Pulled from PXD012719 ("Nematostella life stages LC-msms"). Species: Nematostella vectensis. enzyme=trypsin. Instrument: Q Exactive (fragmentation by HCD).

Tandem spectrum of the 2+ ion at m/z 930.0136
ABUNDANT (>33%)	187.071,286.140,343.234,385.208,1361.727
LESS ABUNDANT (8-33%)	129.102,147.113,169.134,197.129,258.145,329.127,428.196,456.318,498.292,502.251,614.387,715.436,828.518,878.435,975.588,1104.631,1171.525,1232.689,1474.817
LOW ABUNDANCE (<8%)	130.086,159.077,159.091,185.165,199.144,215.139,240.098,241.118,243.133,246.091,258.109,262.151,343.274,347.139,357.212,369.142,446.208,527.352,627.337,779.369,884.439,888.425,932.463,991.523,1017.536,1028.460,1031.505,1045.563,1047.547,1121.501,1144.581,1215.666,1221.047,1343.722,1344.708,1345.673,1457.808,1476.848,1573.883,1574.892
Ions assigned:
mz,ion
147.113,y1
343.234,y3
456.318,y4
527.352,y5
614.387,y6
715.436,y7
828.518,y8
975.588,y9
1104.631,y10
1232.689,y11
1361.727,y12
1474.817,y13
1573.883,y14
187.071,b2
286.140,b3
385.208,b4
498.292,b5
627.337,b6
884.439,b8
1031.505,b9
1144.581,b10
129.102,y1-H2O
130.086,y1-NH3
1215.666,y11-NH3
1343.722,y12-H2O
1344.708,y12-NH3
159.077,a2
258.145,a3
357.212,a4
169.134,int. PV-CO
197.129,int. PV
199.144,int. VV
215.139,int. LT
240.098,int. EQ-H2O
243.133,int. IE
258.109,int. EQ
1574.892,y14+i
First choice: DAVVIEQEFLTSALPVK
Estimated confidence: almost certain
Molecular formula: C85H139N19O27; Precursor mass error: +2.1 ppm; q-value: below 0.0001; Observed mass: 1858.013 Da